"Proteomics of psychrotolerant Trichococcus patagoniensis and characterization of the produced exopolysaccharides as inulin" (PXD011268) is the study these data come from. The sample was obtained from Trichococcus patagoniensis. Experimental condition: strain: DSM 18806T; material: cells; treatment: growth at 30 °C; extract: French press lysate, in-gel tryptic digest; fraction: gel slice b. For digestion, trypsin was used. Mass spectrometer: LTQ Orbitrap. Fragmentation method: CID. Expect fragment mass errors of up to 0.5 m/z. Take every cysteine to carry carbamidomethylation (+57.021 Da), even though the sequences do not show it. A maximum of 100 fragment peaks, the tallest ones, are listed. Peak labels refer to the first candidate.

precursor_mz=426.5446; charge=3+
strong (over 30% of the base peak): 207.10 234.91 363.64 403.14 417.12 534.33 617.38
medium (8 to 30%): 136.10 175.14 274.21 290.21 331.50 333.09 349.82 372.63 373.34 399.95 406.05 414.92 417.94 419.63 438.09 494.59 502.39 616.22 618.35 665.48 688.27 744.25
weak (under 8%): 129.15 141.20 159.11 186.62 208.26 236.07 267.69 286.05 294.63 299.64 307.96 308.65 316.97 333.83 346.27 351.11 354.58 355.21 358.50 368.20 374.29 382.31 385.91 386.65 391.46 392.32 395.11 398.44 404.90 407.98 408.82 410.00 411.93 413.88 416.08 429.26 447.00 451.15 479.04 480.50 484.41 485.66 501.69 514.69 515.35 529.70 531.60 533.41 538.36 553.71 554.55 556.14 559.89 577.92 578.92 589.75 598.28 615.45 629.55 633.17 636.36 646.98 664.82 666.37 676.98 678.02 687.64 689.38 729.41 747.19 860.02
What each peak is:
m/z 175.14: y1 +R
m/z 290.21: y2 +D
m/z 403.14: y3 +L
m/z 534.33: y4 +M
m/z 331.50: y5++ +Q
m/z 616.22: b5
m/z 744.25: b6 +Q
m/z 372.63: b6++
m/z 494.59: b8++ +ML
m/z 502.39: y8-H2O++
m/z 363.64: b6-H2O++
Interpretation: KQEETQMLDR, probability 99%
Chemical formula: C51H88N16O20S | Calculated mass: 1276.6082 Da | Mass error: +3.0 ppm | Backbone bonds with an ion: 5 of 9 | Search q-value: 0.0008 | Measured neutral mass: 1276.612 Da